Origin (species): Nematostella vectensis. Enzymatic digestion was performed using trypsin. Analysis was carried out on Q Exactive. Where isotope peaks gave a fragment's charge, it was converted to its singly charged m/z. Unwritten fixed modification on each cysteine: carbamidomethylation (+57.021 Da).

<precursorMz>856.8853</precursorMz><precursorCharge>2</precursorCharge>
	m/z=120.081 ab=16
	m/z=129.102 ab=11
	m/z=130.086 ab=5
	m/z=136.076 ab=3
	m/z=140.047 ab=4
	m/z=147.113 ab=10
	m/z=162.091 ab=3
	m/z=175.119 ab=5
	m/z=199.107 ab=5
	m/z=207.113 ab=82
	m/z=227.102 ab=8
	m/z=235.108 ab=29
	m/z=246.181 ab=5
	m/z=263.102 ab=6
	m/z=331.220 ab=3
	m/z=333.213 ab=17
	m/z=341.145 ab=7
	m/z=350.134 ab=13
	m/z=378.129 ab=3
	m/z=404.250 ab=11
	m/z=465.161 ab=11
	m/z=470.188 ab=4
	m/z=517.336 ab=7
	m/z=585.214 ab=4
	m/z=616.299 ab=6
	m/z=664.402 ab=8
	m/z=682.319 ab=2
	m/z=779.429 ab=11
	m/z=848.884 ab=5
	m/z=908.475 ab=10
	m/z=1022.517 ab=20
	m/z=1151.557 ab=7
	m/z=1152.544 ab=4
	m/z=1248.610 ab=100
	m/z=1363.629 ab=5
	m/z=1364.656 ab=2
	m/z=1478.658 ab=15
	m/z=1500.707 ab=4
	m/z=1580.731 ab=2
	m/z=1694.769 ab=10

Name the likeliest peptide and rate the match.
SFDDPENEDFLASVK - high

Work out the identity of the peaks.
y1 = 147.113; y2 = 246.181; y3 = 333.213; y4 = 404.250; y5 = 517.336; y6 = 664.402; y7 = 779.429; y8 = 908.475; y9 = 1022.517; y10 = 1151.557; y11 = 1248.610; y12 = 1363.629; y12++ = 682.319; y13 = 1478.658; b2 = 235.108; b3 = 350.134; b4 = 465.161; y1-H2O = 129.102; y1-NH3 = 130.086; y11-NH3++ = 616.299; a2 = 207.113; internal PE-CO = 199.107; internal PE = 227.102; internal FD = 263.102; internal PEN = 341.145; internal FDD = 378.129; internal PENE = 470.188; internal PENED = 585.214; Imm-F = 120.081

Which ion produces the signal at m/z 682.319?
You are looking at y12++ at m/z 682.319, which corresponds to the last 12 residues (DPENEDFLASVK), charge 2+.

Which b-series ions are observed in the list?
b2, b3 and b4.

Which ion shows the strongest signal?
The signal at m/z 1248.610 is annotated y11: the last 11 residues (PENEDFLASVK), charge 1+.

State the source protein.
NSFL1 cofactor p47 (NEMVEDRAFT_v1g113586, A7SCW2), residues 227 to 241.